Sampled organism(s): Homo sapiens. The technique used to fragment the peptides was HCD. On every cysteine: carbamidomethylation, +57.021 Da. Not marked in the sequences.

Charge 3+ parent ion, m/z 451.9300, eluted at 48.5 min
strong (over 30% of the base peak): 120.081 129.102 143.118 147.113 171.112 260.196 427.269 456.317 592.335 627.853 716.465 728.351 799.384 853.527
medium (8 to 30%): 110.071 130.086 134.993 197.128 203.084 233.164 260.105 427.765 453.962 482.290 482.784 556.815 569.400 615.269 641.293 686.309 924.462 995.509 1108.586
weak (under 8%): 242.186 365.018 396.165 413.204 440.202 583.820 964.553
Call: VAAMQHFLPVLK
Match probability: 0.99
Mods: none
Calculated mass: 1352.7639 Da
Share of listed intensity explained: 77%
Bonds covered: 10 of 11
Protein's organism: Homo sapiens
Annotation:
147.113: y(1)
260.196: y(2)
456.317: y(4)
569.400: y(5)
716.465: y(6)
853.527: y(7)
427.269: y(7)++
556.815: y(9)++
592.335: y(10)++
627.853: y(11)++
171.112: b(2)
995.509: b(9)
129.102: y(1)-H2O
130.086: y(1)-NH3
242.186: y(2)-H2O
964.553: y(8)-NH3
482.784: y(8)-NH3++
583.820: y(10)-NH3++
143.118: a(2)
197.128: int. PV
203.084: int. AM
260.105: int. MQ
110.071: Imm-H
120.081: Imm-F